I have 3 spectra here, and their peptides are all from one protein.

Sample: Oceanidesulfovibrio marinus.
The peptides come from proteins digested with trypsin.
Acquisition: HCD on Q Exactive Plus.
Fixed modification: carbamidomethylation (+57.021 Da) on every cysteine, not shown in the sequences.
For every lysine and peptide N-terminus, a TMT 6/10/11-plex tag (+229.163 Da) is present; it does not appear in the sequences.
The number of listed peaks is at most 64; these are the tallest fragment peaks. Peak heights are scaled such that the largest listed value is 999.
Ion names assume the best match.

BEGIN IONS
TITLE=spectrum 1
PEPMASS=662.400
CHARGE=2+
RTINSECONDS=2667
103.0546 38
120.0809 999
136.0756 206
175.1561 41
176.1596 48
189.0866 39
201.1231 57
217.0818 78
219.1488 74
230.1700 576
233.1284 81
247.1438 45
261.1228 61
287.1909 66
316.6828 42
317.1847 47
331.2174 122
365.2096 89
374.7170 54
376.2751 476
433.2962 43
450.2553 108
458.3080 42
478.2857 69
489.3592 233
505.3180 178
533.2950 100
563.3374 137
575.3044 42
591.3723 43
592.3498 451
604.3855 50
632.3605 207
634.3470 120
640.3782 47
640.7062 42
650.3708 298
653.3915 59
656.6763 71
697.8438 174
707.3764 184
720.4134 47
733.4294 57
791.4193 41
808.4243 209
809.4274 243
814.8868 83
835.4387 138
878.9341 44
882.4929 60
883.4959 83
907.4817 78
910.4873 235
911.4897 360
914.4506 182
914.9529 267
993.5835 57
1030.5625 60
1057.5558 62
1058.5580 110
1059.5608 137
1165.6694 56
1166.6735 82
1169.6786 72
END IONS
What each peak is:
376.2751: y1 +K
489.3592: y2 +L
604.3855: y3 +D
733.4294: y4 +E
993.5835: y6 +FL
331.2174: b1 +T
478.2857: b2 +F
591.3723: b3 +L
720.4134: b4 +E
835.4387: b5 +D
653.3915: precursor-H2O++
120.0809: immonium F
230.1700: intact tag
Hits: {"TFLEDLK": "very high"}

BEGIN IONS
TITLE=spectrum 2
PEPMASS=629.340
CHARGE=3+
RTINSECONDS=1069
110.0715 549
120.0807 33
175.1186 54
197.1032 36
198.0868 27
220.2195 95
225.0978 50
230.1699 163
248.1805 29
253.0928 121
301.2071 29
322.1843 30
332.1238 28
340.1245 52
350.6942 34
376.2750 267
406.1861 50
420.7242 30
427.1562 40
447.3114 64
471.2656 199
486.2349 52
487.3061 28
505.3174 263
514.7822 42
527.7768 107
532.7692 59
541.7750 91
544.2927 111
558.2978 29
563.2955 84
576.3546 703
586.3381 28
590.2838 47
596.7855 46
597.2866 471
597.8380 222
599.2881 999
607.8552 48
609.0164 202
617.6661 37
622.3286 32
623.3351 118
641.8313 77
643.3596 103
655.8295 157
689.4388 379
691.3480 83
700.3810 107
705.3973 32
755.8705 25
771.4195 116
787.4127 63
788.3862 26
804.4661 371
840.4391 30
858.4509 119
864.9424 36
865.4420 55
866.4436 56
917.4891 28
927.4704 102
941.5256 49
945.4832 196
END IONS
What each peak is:
376.2750: y1 +K
505.3174: y2 +E
576.3546: y3 +A
689.4388: y4 +I
804.4661: y5 +D
941.5256: y6 +H
471.2656: y6++
514.7822: y7++ +S
558.2978: y8++ +S
622.3286: y10++ +GA
301.2071: b1 +A
544.2927: b3 +NE
643.3596: b4 +V
700.3810: b5 +G
771.4195: b6 +A
858.4509: b7 +S
945.4832: b8 +S
541.7750: b9++ +H
599.2881: b10++ +D
655.8295: b11++ +I
691.3480: b12++ +A
755.8705: b13++ +E
487.3061: y2-H2O
840.4391: b7-H2O
927.4704: b8-H2O
532.7692: b9-H2O++
590.2838: b10-H2O++
917.4891: a8
623.3351: precursor-H2O+++
197.1032: SH-CO internal
225.0978: SH internal
253.0928: HD internal
340.1245: SHD internal
427.1562: SSHD internal
110.0715: immonium H
230.1699: intact tag
Hits: {"ANEVGASSHDIAEK": "very high"}

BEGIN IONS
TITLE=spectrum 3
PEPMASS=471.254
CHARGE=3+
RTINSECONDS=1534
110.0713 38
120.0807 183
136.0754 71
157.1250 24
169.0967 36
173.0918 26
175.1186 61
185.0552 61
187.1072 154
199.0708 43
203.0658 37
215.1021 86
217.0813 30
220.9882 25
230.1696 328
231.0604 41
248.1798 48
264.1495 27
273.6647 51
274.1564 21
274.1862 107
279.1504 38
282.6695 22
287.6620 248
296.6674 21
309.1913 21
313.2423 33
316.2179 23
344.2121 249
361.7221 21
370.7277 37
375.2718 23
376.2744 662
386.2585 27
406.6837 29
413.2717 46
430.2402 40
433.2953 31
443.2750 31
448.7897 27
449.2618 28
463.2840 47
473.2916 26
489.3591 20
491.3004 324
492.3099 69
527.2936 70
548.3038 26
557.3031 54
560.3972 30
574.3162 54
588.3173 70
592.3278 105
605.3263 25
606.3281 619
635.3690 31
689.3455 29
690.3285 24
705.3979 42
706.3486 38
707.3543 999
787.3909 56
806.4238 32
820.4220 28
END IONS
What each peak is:
376.2744: y1 +K
491.3004: y2 +D
606.3281: y3 +D
705.3979: y4 +V
820.4220: y5 +D
344.2121: b1 +N
592.3278: b3 +FT
707.3543: b4 +D
806.4238: b5 +V
473.2916: y2-H2O
588.3173: y3-H2O
574.3162: b3-H2O
689.3455: b4-H2O
690.3285: b4-NH3
316.2179: a1
463.2840: a2
187.1072: DV-CO internal
199.0708: TD-H2O internal
203.0658: DD-CO internal
215.1021: DV internal
217.0813: TD internal
231.0604: DD internal
120.0807: immonium F
230.1696: intact tag
Hits: {"NFTDVDDK": "very high"}

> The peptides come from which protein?
Cysteine--tRNA ligase (cysS, A0ABX6NER0).

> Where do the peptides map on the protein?
NFTDVDDK (65-72), ANEVGASSHDIAEK (77-90), TFLEDLK (420-426).

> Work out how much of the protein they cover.
Coverage: 29 of 485 residues, 6%.